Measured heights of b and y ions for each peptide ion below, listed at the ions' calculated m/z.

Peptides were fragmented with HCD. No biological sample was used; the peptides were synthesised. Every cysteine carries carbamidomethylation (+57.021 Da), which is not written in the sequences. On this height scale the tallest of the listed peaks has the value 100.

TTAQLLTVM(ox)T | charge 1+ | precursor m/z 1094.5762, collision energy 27
```
203.103/9 <b2>,
267.101/60 <y2>,
274.140/2 <b3>,
366.169/27 <y3>,
402.198/53 <b4>,
467.217/33 <y4>,
515.282/100 <b5>,
580.301/59 <y5>,
628.366/98 <b6>,
693.385/61 <y6>,
729.414/49 <b7>,
821.444/8 <y7>,
828.483/39 <b8>,
892.481/5 <y8>,
975.518/24 <b9>
```

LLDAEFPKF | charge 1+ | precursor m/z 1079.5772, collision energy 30
```
227.175/6 <b2>,
294.181/26 <y2>,
342.202/23 <b3>,
391.234/100 <y3>,
413.239/13 <b4>,
538.302/37 <y4>,
542.282/24 <b5>,
689.350/15 <b6>,
738.382/16 <y6>,
853.409/8 <y7>
```

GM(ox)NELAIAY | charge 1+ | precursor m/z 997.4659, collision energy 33
```
182.081/7 <y1>,
205.064/41 <b2>,
253.118/11 <y2>,
319.107/62 <b3>,
366.202/3 <y3>,
448.150/100 <b4>,
561.234/48 <b5>,
632.271/100 <b6>,
745.355/27 <b7>,
816.392/7 <b8>
```

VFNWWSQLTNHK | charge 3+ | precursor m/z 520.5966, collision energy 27
```
147.113/5 <y1>,
247.144/24 <b2>,
284.172/4 <y2>,
361.187/8 <b3>,
370.706/3 <y6^2+>,
398.215/6 <y3>,
414.222/7 <y7^2+>,
499.262/20 <y4>,
507.262/14 <y8^2+>,
600.301/29 <y9^2+>,
612.346/18 <y5>,
657.323/100 <y10^2+>,
730.857/69 <y11^2+>,
740.405/10 <y6>,
827.437/36 <y7>,
1013.516/39 <y8>,
1199.596/3 <y9>
```

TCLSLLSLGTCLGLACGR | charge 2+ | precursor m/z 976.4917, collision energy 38
```
175.119/24 <y1>,
232.140/11 <y2>,
262.086/74 <b2>,
375.170/25 <b3>,
392.171/13 <y3>,
462.202/19 <b4>,
463.208/25 <y4>,
575.286/9 <b5>,
576.292/8 <y5>,
633.314/25 <y6>,
746.398/14 <y7>,
906.428/20 <y8>,
1007.476/21 <y9>,
1064.498/100 <y10>,
1177.582/39 <y11>,
1264.614/98 <y12>,
1377.698/39 <y13>,
1490.782/11 <y14>,
1577.814/12 <y15>
```

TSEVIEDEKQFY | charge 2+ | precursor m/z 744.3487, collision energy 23
```
182.081/34 <y1>,
189.087/18 <b2>,
318.130/63 <b3>,
329.150/58 <y2>,
417.198/94 <b4>,
457.208/7 <y3>,
530.282/36 <b5>,
536.253/2 <y8^2+>,
580.278/38 <b10^2+>,
585.303/17 <y4>,
585.787/2 <y9^2+>,
650.309/6 <y10^2+>,
653.812/32 <b11^2+>,
659.325/14 <b6>,
693.825/1 <y11^2+>,
714.346/17 <y5>,
774.352/8 <b7>,
829.373/41 <y6>,
903.394/11 <b8>,
958.415/91 <y7>,
1031.489/23 <b9>,
1071.499/100 <y8>,
1159.548/82 <b10>,
1170.568/31 <y9>,
1299.610/12 <y10>,
1306.616/30 <b11>
```

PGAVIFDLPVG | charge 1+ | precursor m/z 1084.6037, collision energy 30
```
155.081/6 <b2>,
226.119/37 <b3>,
272.160/27 <y3>,
325.187/100 <b4>,
385.245/5 <y4>,
438.271/51 <b5>,
585.340/28 <b6>,
700.366/73 <b7>,
813.451/17 <b8>,
910.503/2 <b9>,
1009.572/2 <b10>
```

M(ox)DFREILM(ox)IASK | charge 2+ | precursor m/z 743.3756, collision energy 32
```
147.113/44 <y1>,
234.145/86 <y2>,
263.070/5 <b2>,
305.182/56 <y3>,
404.687/7 <b6^2+>,
410.138/2 <b3>,
418.266/22 <y4>,
461.229/28 <b7^2+>,
534.746/85 <b8^2+>,
538.810/1 <y9^2+>,
565.301/9 <y5>,
566.239/1 <b4>,
591.288/5 <b9^2+>,
612.344/100 <y10^2+>,
626.807/3 <b10^2+>,
669.858/3 <y11^2+>,
678.385/4 <y6>,
695.282/5 <b5>,
791.470/1 <y7>,
808.366/20 <b6>,
920.512/5 <y8>,
921.450/28 <b7>,
1068.485/34 <b8>,
1181.569/10 <b9>,
1252.606/16 <b10>,
1339.638/7 <b11>
```

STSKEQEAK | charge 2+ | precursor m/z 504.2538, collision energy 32
```
147.113/43 <y1>,
189.087/31 <b2>,
218.150/58 <y2>,
347.193/8 <y3>,
366.698/11 <y6^2+>,
404.214/3 <b4>,
410.214/43 <y7^2+>,
460.738/35 <y8^2+>,
475.251/16 <y4>,
533.257/12 <b5>,
604.294/56 <y5>,
661.315/11 <b6>,
732.389/37 <y6>,
790.358/18 <b7>,
819.421/100 <y7>,
861.395/6 <b8>,
920.468/5 <y8>
```

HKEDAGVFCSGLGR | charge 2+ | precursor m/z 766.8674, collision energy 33
```
175.119/10 <y1>,
232.140/2 <y2>,
266.161/52 <b2>,
395.204/9 <b3>,
402.246/3 <y4>,
489.278/6 <y5>,
510.231/15 <b4>,
581.268/9 <b5>,
638.289/3 <b6>,
649.309/10 <y6>,
698.338/48 <y13^2+>,
737.358/11 <b7>,
796.377/28 <y7>,
884.426/2 <b8>,
895.445/10 <y8>,
952.467/35 <y9>,
1023.504/51 <y10>,
1044.457/3 <b9>,
1138.531/41 <y11>,
1267.574/100 <y12>,
1395.669/19 <y13>
```

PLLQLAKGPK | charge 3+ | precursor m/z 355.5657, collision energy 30
```
147.113/22 <y1>,
211.144/66 <b2>,
215.145/6 <y4^2+>,
244.166/32 <y2>,
250.663/3 <y5^2+>,
301.187/100 <y3>,
307.205/3 <y6^2+>,
324.228/40 <b3>,
371.235/13 <y7^2+>,
411.266/18 <b8^2+>,
427.777/37 <y8^2+>,
429.282/49 <y4>,
452.287/57 <b4>,
484.319/18 <y9^2+>,
500.319/71 <y5>,
565.371/12 <b5>,
613.403/82 <y6>,
636.408/3 <b6>,
741.462/47 <y7>,
821.524/3 <b8>,
854.546/9 <y8>
```

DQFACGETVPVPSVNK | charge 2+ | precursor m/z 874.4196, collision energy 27
```
147.113/3 <y1>,
244.093/46 <b2>,
261.156/11 <y2>,
360.224/3 <y3>,
391.161/29 <b3>,
447.256/4 <y4>,
462.198/14 <b4>,
544.309/99 <y5>,
622.229/7 <b5>,
643.377/3 <y6>,
643.824/2 <y12^2+>,
679.250/3 <b6>,
740.430/100 <y7>,
752.877/3 <y14^2+>,
808.293/8 <b7>,
839.499/12 <y8>,
909.341/6 <b8>,
940.546/21 <y9>,
1008.409/9 <b9>,
1069.589/5 <y10>,
1126.610/32 <y11>,
1204.530/4 <b11>,
1286.641/33 <y12>,
1357.678/22 <y13>,
1388.615/1 <b13>,
1504.746/8 <y14>
```

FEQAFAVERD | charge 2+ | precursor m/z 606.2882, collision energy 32
```
134.045/1 <y1>,
277.118/59 <b2>,
290.146/21 <y2>,
295.151/2 <y5^2+>,
368.685/3 <y6^2+>,
405.177/40 <b3>,
419.188/34 <y3>,
468.233/3 <y8^2+>,
476.214/14 <b4>,
518.257/48 <y4>,
589.294/91 <y5>,
623.282/2 <b5>,
694.320/1 <b6>,
736.362/100 <y6>,
807.400/89 <y7>,
935.458/67 <y8>,
1064.501/9 <y9>
```

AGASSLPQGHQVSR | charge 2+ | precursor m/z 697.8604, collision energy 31
```
129.066/1 <b2>,
175.119/2 <y1>,
200.103/2 <b3>,
262.151/3 <y2>,
287.135/3 <b4>,
361.219/2 <y3>,
374.167/3 <b5>,
406.212/2 <y7^2+>,
454.738/23 <y8^2+>,
487.251/3 <b6>,
489.278/3 <y4>,
511.281/5 <y9^2+>,
554.797/2 <y10^2+>,
598.313/6 <y11^2+>,
626.337/3 <y5>,
633.831/2 <y12^2+>,
662.342/2 <y13^2+>,
683.358/7 <y6>,
811.417/4 <y7>,
906.443/1 <b10>,
908.470/100 <y8>,
1021.554/6 <y9>,
1034.501/1 <b11>,
1108.586/6 <y10>,
1133.570/1 <b12>,
1195.618/2 <y11>
```